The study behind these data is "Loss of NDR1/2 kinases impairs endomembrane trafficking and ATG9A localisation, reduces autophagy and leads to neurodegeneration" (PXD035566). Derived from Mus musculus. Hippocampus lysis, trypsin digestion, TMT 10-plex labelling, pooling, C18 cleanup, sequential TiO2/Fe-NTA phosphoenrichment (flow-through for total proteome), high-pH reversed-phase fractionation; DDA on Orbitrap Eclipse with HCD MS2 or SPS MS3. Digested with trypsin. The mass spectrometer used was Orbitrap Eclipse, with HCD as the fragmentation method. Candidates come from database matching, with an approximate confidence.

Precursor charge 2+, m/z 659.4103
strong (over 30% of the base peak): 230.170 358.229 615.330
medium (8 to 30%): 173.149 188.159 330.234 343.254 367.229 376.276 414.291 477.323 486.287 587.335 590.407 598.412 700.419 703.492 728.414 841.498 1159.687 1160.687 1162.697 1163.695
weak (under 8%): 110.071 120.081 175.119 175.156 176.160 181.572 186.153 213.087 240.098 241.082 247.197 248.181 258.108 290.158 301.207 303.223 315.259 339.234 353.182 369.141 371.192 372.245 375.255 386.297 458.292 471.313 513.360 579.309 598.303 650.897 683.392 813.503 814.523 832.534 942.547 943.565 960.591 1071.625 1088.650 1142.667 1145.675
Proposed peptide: (tmt)-QQEILTK(tmt)
Estimated confidence: 0.95
Elemental formula: C53[13C]8H106N12[15N]2O17
Theoretical neutral mass: 1316.8069 Da
Precursor error: -0.7 ppm
Share of listed intensity explained: 68%
Cleavages seen: 6 of 6
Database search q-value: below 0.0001
Stretches of unproven order: none
Fragment matches: 376.28 y1, 477.32 y2, 590.41 y3, 703.49 y4, 832.53 y5, 960.59 y6, 358.23 b1, 486.29 b2, 615.33 b3, 728.41 b4, 841.50 b5, 942.55 b6, 814.52 y5-H2O, 943.57 y6-NH3, 598.30 b3-NH3, 330.23 a1, 458.29 a2, 587.34 a3, 700.42 a4, 813.50 a5, 650.90 precursor-NH3^2, 240.10 QE-H2O internal, 258.11 QE internal, 353.18 QEI-H2O internal, 371.19 QEI internal, 230.17 tag ion